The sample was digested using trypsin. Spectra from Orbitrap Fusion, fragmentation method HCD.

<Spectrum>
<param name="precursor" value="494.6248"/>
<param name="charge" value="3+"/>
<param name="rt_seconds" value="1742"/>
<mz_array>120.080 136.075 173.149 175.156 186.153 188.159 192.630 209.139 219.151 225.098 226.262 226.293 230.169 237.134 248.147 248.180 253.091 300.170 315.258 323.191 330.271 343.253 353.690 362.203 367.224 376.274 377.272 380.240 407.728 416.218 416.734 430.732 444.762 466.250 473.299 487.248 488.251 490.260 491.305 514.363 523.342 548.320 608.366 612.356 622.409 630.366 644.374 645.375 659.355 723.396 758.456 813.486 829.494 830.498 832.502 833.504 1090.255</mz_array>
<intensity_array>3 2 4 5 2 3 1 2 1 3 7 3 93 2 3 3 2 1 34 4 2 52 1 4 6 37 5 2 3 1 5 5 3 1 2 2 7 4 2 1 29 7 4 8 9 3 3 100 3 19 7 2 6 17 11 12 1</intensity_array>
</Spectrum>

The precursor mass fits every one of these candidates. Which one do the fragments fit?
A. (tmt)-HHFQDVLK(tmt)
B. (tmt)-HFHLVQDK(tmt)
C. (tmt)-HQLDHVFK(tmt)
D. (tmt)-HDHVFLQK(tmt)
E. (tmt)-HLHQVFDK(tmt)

Answer C: (tmt)-HQLDHVFK(tmt).

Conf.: 0.99
Peaks accounted for:
tag ion: 230.169
y1+: 376.274
y2+: 523.342
b4+: 723.396
y3+: 622.409
b1+: 367.224
b5++: 430.732
b3+: 608.366
b4++: 362.203
b2++: 248.147
F immonium: 120.080
y4++: 380.240
b4-NH3++: 353.690